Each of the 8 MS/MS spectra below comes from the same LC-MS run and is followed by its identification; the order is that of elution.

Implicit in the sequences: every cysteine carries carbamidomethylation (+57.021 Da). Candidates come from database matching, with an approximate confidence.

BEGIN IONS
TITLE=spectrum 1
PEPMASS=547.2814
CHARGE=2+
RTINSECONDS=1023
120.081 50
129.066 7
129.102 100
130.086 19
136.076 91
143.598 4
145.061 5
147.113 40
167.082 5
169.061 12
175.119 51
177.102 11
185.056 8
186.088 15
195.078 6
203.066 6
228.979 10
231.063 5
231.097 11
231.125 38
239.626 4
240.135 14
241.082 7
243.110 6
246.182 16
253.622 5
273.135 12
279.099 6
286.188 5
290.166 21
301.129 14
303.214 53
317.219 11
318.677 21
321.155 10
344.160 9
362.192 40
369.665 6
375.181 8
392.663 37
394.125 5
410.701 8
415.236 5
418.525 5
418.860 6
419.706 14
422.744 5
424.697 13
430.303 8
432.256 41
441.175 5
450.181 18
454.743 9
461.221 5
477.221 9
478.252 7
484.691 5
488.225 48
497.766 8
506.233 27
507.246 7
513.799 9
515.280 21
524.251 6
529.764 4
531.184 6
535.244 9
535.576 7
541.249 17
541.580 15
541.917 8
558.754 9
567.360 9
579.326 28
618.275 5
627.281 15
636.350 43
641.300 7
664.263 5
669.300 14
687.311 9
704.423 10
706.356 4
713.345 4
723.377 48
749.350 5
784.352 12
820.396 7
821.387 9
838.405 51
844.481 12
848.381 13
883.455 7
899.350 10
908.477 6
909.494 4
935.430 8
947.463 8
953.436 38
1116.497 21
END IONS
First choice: GQGM[Oxidation]HHLAVK
Probability correct: 0.90
Elemental formula: C46H76N16O13S
Calculated mass: 1092.5498 Da
Precursor neutral mass: 1092.548 Da
Order taken from the database: G1-Q2
Peak identities: 129.102 (y1-H2O), 130.086 (y1-NH3), 147.113 (y1), 169.061 (b2-NH3), 186.088 (b2), 243.110 (b3), 246.182 (y2), 317.219 (y3), 422.744 (y8-CH4SO^2), 424.697 (b8^2), 430.303 (y4), 454.743 (y8^2), 515.280 (precursor-CH4SO^2), 567.360 (y5), 664.263 (b6), 704.423 (y6), 713.345 (b7-CH4SO), 820.396 (a8), 844.481 (y8-CH4SO), 848.381 (b8), 883.455 (b9-CH4SO), 908.477 (y8), 947.463 (b9)

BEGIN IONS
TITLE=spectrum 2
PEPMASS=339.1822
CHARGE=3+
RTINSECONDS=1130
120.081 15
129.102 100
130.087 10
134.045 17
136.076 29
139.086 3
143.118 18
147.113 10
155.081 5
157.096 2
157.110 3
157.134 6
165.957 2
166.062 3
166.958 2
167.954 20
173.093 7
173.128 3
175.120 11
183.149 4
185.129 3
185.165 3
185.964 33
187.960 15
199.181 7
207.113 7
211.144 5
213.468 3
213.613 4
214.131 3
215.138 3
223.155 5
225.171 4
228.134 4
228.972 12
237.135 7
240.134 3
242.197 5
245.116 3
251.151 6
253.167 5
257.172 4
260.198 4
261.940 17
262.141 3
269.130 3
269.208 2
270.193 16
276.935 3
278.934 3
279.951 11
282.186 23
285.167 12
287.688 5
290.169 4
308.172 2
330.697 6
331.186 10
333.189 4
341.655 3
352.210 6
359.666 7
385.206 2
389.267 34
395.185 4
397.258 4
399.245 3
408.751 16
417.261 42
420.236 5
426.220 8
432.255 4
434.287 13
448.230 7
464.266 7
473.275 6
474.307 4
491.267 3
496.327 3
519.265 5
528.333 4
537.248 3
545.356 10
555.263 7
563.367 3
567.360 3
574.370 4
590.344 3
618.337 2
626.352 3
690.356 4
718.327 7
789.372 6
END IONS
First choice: IIAYEHNR
Probability correct: 0.90
Elemental formula: C45H70N14O13
Calculated mass: 1014.5247 Da
Precursor neutral mass: 1014.525 Da
Order taken from the database: H6-N7
Peak identities: 136.076 (immonium Y), 157.110 (y1-H2O), 175.120 (y1), 199.181 (a2), 213.613 (y3^2), 269.130 (y4-H2O^2), 359.666 (y5^2), 395.185 (y6^2), 426.220 (y3), 537.248 (y4-H2O), 555.263 (y4), 718.327 (y5), 789.372 (y6)

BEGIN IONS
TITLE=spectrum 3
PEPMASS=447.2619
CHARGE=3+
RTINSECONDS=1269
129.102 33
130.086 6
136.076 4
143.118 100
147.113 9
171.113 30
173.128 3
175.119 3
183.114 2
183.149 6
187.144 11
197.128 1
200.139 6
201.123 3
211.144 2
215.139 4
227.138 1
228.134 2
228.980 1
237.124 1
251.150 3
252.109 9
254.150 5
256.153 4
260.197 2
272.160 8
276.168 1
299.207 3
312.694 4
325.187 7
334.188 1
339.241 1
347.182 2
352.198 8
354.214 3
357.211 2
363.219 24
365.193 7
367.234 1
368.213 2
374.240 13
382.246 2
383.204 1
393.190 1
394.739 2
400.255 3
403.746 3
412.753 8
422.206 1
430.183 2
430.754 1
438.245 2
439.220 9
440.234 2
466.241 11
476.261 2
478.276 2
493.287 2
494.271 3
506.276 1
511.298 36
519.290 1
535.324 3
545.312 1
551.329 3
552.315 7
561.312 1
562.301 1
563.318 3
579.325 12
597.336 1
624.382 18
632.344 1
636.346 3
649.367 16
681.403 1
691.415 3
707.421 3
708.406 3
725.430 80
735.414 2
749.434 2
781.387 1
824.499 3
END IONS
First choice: GKITYKPLYTR
Probability correct: 0.90
Elemental formula: C63H102N16O16
Calculated mass: 1338.7660 Da
Precursor neutral mass: 1338.764 Da
Order taken from the database: G1-I3, L8-Y9
Peak identities: 136.076 (immonium Y), 175.119 (y1), 276.168 (y2), 299.207 (b3), 325.187 (y5^2), 382.246 (b4-H2O), 394.739 (b7^2), 400.255 (b4), 422.206 (y3-NH3), 535.324 (a5), 545.312 (b5-H2O), 552.315 (y4), 563.318 (b5), 632.344 (y5-NH3), 649.367 (y5), 691.415 (b6)

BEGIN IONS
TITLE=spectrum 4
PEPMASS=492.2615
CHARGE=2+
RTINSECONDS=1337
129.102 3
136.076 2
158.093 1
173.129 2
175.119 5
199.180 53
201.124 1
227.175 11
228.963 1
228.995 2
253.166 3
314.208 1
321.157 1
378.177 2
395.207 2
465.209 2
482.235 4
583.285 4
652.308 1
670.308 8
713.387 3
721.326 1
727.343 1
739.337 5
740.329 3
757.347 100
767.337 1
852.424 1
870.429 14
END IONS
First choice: IISSTSGYR
Probability correct: 0.99
Elemental formula: C42H70N12O15
Calculated mass: 982.5084 Da
Precursor neutral mass: 982.508 Da
Order taken from the database: G7-Y8
Peak identities: 136.076 (immonium Y), 158.093 (y1-NH3), 173.129 (internal IS-CO), 175.119 (y1), 199.180 (a2), 201.124 (internal IS), 227.175 (b2), 314.208 (b3), 321.157 (y2-NH3), 378.177 (y3-NH3), 395.207 (y3), 465.209 (y4-NH3), 482.235 (y4), 583.285 (y5), 652.308 (y6-H2O), 670.308 (y6), 739.337 (y7-H2O), 740.329 (y7-NH3), 757.347 (y7), 852.424 (y8-H2O), 870.429 (y8)

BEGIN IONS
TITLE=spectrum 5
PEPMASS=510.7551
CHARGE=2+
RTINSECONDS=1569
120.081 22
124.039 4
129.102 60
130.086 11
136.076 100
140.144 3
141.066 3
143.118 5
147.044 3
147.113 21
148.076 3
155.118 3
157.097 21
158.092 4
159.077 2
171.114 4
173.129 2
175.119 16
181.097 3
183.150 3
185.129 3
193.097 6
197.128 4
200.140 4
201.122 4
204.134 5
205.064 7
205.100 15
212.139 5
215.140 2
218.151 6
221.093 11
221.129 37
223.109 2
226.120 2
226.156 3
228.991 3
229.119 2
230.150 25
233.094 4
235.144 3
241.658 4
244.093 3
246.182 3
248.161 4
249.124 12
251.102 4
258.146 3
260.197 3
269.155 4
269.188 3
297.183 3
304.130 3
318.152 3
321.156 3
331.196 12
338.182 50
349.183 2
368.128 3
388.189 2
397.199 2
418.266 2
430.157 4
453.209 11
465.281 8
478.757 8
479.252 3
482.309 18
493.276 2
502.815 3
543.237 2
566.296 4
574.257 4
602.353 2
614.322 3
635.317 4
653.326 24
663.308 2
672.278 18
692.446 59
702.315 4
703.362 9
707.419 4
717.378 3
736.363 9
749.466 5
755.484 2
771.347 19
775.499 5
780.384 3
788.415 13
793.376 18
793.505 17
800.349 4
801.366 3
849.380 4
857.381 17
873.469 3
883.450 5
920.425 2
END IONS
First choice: M[Oxidation]GLNEELAK
Probability correct: 0.90
Elemental formula: C42H73N11O16S
Calculated mass: 1019.4957 Da
Precursor neutral mass: 1019.496 Da
Order taken from the database: N4-L7
Peak identities: 129.102 (y1-H2O), 130.086 (y1-NH3), 141.066 (b2-CH4SO), 147.113 (y1), 200.140 (y2-H2O), 201.122 (y2-NH3), 205.064 (b2), 218.151 (y2), 318.152 (b3), 478.757 (precursor-CH4SO^2), 703.362 (y6), 857.381 (b8-NH3), 873.469 (y8)

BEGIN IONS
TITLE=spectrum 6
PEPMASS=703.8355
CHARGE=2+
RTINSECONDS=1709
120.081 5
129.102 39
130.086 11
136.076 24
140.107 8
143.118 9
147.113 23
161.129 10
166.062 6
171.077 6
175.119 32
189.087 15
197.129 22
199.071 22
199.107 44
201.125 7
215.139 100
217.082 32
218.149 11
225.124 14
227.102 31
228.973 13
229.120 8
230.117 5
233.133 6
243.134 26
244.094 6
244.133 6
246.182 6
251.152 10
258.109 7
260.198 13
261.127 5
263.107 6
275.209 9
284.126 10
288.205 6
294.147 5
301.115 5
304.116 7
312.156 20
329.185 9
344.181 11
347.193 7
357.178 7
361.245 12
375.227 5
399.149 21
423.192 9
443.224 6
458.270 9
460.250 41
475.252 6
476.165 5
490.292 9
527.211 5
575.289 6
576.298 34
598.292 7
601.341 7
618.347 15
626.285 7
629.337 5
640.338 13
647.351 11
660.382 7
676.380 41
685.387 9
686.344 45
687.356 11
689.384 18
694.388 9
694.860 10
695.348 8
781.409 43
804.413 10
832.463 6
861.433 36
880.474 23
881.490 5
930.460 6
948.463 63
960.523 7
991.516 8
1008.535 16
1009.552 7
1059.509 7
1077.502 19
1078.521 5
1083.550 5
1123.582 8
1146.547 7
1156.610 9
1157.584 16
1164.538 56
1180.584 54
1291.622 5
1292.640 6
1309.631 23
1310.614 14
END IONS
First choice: ELSESGDITQEAK
Probability correct: 0.99
Elemental formula: C57H95N15O26
Calculated mass: 1405.6573 Da
Precursor neutral mass: 1405.656 Da
Order taken from the database: E1-L2
Peak identities: 129.102 (y1-H2O), 130.086 (y1-NH3), 147.113 (y1), 201.125 (y2-NH3), 215.139 (a2), 218.149 (y2), 225.124 (b2-H2O), 243.134 (b2), 304.116 (internal SES), 312.156 (b3-H2O), 329.185 (y3-H2O), 347.193 (y3), 475.252 (y4), 576.298 (y5), 689.384 (y6), 804.413 (y7), 861.433 (y8), 930.460 (y9-H2O), 948.463 (y9), 1077.502 (y10), 1164.538 (y11)

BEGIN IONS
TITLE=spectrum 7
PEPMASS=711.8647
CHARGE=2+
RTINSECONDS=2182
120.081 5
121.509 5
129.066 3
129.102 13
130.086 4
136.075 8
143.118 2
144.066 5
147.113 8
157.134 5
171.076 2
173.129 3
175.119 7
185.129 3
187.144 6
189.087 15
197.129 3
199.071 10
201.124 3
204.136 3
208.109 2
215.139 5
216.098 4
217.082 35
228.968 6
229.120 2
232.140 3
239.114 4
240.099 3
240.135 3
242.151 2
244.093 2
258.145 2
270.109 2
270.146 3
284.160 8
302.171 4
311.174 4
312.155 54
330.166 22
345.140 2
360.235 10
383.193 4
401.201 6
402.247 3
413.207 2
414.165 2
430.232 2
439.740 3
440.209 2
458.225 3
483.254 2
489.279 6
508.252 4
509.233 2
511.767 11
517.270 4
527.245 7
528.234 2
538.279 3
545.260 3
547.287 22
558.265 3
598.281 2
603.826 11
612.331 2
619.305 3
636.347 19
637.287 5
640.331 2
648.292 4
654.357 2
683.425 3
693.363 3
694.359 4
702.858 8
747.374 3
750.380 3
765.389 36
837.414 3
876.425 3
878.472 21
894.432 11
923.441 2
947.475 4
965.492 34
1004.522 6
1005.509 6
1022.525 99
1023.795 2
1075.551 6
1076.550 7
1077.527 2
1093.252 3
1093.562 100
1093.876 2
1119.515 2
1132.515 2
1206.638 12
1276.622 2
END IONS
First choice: DTIAGSIEFEGRK
Probability correct: 0.99
Elemental formula: C61H99N17O22
Calculated mass: 1421.7151 Da
Precursor neutral mass: 1421.715 Da
Order taken from the database: G11-R12
Peak identities: 120.081 (immonium F), 129.066 (internal AG), 129.102 (y1-H2O), 130.086 (y1-NH3), 147.113 (y1), 157.134 (internal IA-CO), 173.129 (internal SI-CO), 185.129 (internal IA), 187.144 (internal TI-CO), 189.087 (a2), 197.129 (internal TI-H2O), 199.071 (b2-H2O), 201.124 (internal SI), 215.139 (internal TI), 216.098 (internal AGS), 217.082 (b2), 240.135 (internal GSI-H2O), 242.151 (internal IAG), 258.145 (internal GSI), 302.171 (a3), 312.155 (b3-H2O), 330.166 (b3), 360.235 (y3), 383.193 (y6^2), 401.201 (b4), 430.232 (a5), 439.740 (y7^2), 440.209 (b5-H2O), 458.225 (b5), 483.254 (y8^2), 489.279 (y4), 511.767 (y9^2), 527.245 (b6-H2O), 538.279 (y10-H2O^2), 545.260 (b6), 547.287 (y10^2), 603.826 (y11^2), 636.347 (y5), 640.331 (b7-H2O), 654.357 (y12^2), 702.858 (precursor-H2O^2), 747.374 (y6-H2O), 765.389 (y6), 878.472 (y7), 965.492 (y8), 1004.522 (y9-H2O), 1005.509 (y9-NH3), 1022.525 (y9), 1075.551 (y10-H2O), 1076.550 (y10-NH3), 1093.562 (y10), 1206.638 (y11), 1276.622 (b12)

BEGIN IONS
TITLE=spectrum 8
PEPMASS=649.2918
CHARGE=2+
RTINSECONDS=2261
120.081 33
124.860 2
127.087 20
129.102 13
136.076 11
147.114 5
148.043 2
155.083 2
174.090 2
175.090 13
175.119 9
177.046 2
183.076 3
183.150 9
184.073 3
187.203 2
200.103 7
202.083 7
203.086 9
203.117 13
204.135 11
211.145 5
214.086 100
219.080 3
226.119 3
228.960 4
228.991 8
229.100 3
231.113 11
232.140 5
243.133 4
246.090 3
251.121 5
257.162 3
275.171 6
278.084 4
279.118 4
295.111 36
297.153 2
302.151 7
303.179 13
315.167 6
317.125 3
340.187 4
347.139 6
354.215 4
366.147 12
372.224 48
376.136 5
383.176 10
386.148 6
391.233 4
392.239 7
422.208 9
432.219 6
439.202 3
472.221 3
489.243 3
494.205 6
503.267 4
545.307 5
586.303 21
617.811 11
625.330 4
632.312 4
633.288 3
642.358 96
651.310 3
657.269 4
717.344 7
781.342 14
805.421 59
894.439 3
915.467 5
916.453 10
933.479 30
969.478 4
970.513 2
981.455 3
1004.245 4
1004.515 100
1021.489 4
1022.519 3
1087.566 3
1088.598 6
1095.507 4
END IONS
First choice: AMNSLMPMM[Oxidation]QK
Probability correct: 0.85
Elemental formula: C52H92N14O16S4
Calculated mass: 1296.5699 Da
Precursor neutral mass: 1296.569 Da
Order taken from the database: A1-M2, M6-M8
Peak identities: 129.102 (y1-H2O), 147.114 (y1), 175.090 (a2), 203.086 (b2), 257.162 (y2-H2O), 275.171 (y2), 317.125 (b3), 386.148 (b4-H2O), 422.208 (y3), 439.202 (y7-NH3^2), 586.303 (y5-CH4SO), 717.344 (y6-CH4SO), 781.342 (y6), 894.439 (y7), 981.455 (y8), 1095.507 (y9)
Probably mixed in: FM[Oxidation]AQYPIEAGR (2+), giving 175.119 (y1), 232.140 (y2), 295.111 (b2), 303.179 (y3), 366.147 (b3), 432.219 (y4), 494.205 (b4), 545.307 (y5), 642.358 (y6), 657.269 (b5), 805.421 (y7), 933.479 (y8), 1004.515 (y9)

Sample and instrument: The sample: organism: Metallosphaera javensis and Candidatus Micrarchaeota ARM-1; material: whole cells; treatment: co-culture with symbiont ARM-1. The sample was digested using trypsin. MS/MS on Orbitrap Exploris 480, fragmentation by HCD.